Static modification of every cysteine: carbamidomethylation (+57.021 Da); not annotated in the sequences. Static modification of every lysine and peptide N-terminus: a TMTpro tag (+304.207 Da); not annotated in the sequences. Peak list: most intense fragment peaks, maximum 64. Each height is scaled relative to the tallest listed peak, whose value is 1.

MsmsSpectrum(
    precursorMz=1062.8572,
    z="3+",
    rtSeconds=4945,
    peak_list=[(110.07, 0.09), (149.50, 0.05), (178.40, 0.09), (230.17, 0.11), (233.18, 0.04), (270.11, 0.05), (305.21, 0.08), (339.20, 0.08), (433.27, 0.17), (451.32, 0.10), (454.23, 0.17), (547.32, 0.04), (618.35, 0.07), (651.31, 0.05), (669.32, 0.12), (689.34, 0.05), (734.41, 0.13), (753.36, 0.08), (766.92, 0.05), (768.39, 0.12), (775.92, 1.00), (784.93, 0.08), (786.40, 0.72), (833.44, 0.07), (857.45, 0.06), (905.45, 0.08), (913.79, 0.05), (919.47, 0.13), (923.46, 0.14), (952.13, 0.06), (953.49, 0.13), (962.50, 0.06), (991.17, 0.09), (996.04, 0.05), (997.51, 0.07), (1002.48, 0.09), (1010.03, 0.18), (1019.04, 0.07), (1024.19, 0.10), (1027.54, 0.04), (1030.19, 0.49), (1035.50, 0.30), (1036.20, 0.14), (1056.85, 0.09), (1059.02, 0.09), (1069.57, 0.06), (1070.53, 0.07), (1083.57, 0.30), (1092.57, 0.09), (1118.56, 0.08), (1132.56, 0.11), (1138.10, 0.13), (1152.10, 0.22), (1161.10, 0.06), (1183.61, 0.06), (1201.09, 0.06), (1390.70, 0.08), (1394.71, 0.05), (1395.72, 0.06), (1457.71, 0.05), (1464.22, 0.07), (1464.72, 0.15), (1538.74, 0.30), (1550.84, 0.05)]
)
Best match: QGGASQSDKT[Phospho]PEELFHPLGADSQV (0.99)
Modified residues: phosphorylation on T10; Elemental formula: C122[13C]14H215N32[15N]4O49P; Calculated mass: 3185.5527 Da; Error: -0.9 ppm; Precursor neutral mass: 3185.550 Da; Order taken from the database: S5-Q6, S7-D8, P11-E13, L18-V24
Assigned peaks: {"imm(H)": 110.07, "whole tag": 305.21, "int. PLGA": 339.20, "b1": 433.27, "int. PLGAD": 454.23, "b3": 547.32, "b4": 618.35, "y7": 689.34, "b9^2": 734.41, "int. PEELFH": 753.36, "y8-H2O": 768.39, "b10-H3PO4^2": 775.92, "y8": 786.40, "b6": 833.44, "y9-H2O": 905.45, "y9": 923.46, "b13-H3PO4^2": 953.49, "b13^2": 1002.48, "b14-H3PO4^2": 1010.03, "y16-H3PO4^2": 1027.54, "precursor-H3PO4^3": 1030.19, "b8": 1035.50, "precursor-H2O^3": 1056.85, "b14^2": 1059.02, "y10": 1070.53, "b15-H3PO4^2": 1083.57, "b15^2": 1132.56, "b16-H3PO4^2": 1152.10, "y11": 1183.61, "b16^2": 1201.09, "y14": 1538.74, "b10-H3PO4": 1550.84}

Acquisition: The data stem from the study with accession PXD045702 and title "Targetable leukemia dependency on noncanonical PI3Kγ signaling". Species: Homo sapiens. Urea lysis, reduction/alkylation, LysC/trypsin digestion, TMTpro-18plex labelling, Fe-NTA phosphopeptide enrichment (mini-phos), StageTip desalting; nanoLC on Accucore C18 column, Orbitrap Fusion Lumos with FAIMSpro, high-resolution MS2. Experimental condition: extract: phosphopeptide enrichment (Fe-NTA). Protease: trypsin. The instrument was Orbitrap Fusion Lumos, and the fragmentation method was HCD.